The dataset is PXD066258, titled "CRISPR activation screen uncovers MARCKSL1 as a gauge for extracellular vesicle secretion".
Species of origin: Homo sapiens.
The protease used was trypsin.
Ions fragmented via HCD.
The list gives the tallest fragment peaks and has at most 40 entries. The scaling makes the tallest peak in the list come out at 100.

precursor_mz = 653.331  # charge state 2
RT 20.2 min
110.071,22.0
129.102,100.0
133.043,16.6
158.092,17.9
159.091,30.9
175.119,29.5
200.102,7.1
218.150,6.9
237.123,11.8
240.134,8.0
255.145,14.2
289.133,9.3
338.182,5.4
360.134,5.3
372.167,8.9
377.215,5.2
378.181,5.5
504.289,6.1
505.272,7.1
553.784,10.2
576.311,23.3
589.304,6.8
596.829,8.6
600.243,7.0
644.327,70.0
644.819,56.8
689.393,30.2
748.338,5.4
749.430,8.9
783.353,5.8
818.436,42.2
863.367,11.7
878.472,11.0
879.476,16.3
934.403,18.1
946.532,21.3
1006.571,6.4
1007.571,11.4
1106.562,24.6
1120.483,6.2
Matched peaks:
175.119  y1 +R
377.215  y3 +TT
505.272  y4 +Q
576.311  y5 +A
689.393  y6 +L
818.436  y7 +E
946.532  y8 +K
1106.562  y9 +C(+57.02)
553.784  y9²⁺
589.304  y10²⁺ +A
200.102  b2 +QA
360.134  b3 +C(+57.02)
158.092  y1-NH3
600.243  b5-NH3
644.327  prec-H2O²⁺
644.819  prec-NH3²⁺
289.133  internal C(+57.02)K
133.043  immonium C(cam)
Top candidate: QAC(+57.02)KELAQTTR
Confidence: high
Also possible: -
Modified residues: carbamidomethylation on C3 | Theoretical neutral mass: 1304.6507 Da | Cleavages seen: 9 of 10 | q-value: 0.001 | Neutral mass: 1304.647 Da | Order not shown by the fragments: none